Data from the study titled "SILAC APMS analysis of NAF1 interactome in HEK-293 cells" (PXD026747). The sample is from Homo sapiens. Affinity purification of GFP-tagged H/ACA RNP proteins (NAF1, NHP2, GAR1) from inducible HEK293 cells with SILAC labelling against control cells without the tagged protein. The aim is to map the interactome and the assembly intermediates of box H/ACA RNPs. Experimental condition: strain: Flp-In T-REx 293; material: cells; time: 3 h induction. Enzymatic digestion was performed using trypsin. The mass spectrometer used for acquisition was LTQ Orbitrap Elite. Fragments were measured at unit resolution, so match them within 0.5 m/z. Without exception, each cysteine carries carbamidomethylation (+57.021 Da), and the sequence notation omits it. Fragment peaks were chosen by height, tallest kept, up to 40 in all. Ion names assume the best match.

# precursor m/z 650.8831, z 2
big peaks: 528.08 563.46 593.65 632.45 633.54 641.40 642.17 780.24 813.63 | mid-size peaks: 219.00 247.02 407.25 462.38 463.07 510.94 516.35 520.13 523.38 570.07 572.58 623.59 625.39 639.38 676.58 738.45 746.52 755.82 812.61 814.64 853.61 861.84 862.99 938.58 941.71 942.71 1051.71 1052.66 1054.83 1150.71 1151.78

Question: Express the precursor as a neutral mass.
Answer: Neutral mass: 1299.752 Da; formula: (m/z − 1.00728) × 2.

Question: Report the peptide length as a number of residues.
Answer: The peptide has 11 residues.

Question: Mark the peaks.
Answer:
* 642.17 = p-H2O(2+)
* 813.63 = y7
* 593.65 = y10(2+)
* 528.08 = y9(2+)
* 563.46 = y5
* 676.58 = y6
* 941.71 = y8
* 1051.71 = b9
* 1150.71 = b10
* 738.45 = b6
* 625.39 = b5
* 814.64 = y7 isotope
* 462.38 = y8-H2O(2+)
* 247.02 = b2
* 1054.83 = y9
* 1052.66 = b9 isotope
* 938.58 = b8
* 1151.78 = b10 isotope
* 942.71 = y8 isotope

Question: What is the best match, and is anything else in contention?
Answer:
1. DMLQHISLLVK(+4) (prob. 99%)